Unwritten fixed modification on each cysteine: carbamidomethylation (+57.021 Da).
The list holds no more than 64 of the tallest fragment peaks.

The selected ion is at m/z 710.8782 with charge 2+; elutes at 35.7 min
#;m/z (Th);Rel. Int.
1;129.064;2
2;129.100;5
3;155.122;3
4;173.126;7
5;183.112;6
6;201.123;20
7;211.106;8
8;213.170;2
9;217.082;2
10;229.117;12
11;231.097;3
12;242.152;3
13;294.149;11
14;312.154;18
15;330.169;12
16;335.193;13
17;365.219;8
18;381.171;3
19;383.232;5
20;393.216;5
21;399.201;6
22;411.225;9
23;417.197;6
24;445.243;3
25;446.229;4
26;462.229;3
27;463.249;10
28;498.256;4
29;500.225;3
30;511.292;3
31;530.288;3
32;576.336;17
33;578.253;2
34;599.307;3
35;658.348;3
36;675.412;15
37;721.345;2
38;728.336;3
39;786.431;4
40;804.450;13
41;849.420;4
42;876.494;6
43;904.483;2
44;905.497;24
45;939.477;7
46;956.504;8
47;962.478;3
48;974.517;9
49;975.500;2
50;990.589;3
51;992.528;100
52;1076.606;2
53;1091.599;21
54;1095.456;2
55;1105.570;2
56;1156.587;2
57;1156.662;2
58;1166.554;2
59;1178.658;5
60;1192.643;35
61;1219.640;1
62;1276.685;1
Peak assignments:
335.193 → y3+
463.249 → y4+
576.336 → y5+
675.412 → y6+
804.450 → y7+
905.497 → y8+
992.528 → y9+
1091.599 → y10+
1192.643 → y11+
229.117 → b2+
330.169 → b3+
445.243 → y4-H2O+
446.229 → y4-NH3+
786.431 → y7-H2O+
974.517 → y9-H2O+
975.500 → y9-NH3+
211.106 → b2-H2O+
312.154 → b3-H2O+
411.225 → b4-H2O+
498.256 → b5-H2O+
599.307 → b6-H2O+
1156.587 → b11-NH3+
201.123 → a2+
231.097 → internal TE
242.152 → internal LQ
417.197 → internal VSTE
Proposed sequence: EVTVSTEVLQSTK
P(correct): 99%
Other contenders: none in contention
PTMs: none
Formula: C60H105N15O24
Theoretical neutral mass: 1419.7457 Da
Precursor mass error: -2.7 ppm
Share of listed intensity explained: 73%
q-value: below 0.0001
Measured neutral mass: 1419.742 Da
Order not fixed by the main ion series: E1-V2, S11-K13

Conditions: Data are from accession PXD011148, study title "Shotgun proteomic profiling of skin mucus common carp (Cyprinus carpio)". Sample from Cyprinus carpio. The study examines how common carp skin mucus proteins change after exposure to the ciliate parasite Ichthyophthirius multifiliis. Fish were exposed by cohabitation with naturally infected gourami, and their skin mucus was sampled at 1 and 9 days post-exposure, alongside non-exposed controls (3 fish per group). The sample: material: skin mucus; treatment: Ichthyophthirius multifiliis exposure by cohabitation; time: 9 days post-exposure; group: exposed 9 days. Digest: trypsin. Spectrometer: TripleTOF 5600.